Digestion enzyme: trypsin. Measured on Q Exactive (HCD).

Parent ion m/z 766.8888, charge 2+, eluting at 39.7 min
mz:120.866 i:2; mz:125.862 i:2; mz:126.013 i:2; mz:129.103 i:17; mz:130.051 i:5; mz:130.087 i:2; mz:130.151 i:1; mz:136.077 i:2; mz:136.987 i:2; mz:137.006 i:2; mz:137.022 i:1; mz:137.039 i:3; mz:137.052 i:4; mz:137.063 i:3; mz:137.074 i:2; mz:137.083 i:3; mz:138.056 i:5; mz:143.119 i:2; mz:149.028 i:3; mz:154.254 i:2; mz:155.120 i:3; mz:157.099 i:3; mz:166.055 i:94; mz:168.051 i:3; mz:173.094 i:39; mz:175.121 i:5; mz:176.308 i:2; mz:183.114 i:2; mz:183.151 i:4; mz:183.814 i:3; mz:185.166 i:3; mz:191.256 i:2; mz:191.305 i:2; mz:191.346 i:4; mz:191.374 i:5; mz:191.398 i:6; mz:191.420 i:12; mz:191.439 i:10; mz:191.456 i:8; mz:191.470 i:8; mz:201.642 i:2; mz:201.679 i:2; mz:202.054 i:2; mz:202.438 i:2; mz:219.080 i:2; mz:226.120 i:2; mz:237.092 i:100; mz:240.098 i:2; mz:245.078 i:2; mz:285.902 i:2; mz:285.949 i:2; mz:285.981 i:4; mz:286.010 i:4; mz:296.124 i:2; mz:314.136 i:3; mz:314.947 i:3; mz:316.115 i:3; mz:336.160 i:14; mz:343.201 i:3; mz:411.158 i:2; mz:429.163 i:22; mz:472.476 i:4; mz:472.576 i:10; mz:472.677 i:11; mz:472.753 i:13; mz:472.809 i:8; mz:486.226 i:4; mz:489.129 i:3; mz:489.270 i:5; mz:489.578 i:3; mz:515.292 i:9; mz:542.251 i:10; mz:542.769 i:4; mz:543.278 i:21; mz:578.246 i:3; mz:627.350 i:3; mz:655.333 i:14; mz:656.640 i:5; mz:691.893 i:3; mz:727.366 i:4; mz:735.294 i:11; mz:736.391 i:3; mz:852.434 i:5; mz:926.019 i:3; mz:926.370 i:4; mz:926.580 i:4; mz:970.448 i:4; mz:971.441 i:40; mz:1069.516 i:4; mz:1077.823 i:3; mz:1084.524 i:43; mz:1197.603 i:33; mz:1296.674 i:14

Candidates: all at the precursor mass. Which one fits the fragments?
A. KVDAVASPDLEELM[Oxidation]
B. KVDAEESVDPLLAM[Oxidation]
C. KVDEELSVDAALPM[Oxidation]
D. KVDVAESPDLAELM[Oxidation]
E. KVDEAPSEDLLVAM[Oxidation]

Answer: E

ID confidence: very high
Interpreted peaks: y_1 166.06 | y_2-CH4SO 173.09 | y_2-H2O 219.08 | y_2 237.09 | int. DE 245.08 | int. PSE-H2O 296.12 | int. PSE 314.14 | int. DEA 316.12 | y_3 336.16 | b_3 343.20 | int. PSED 429.16 | b_9++ 486.23 | int. PSEDL 542.25 | b_10++ 542.77 | b_5 543.28 | int. PSEDLL 655.33 | b_7 727.37 | b_9 971.44 | b_10 1084.52 | b_11 1197.60 | b_12 1296.67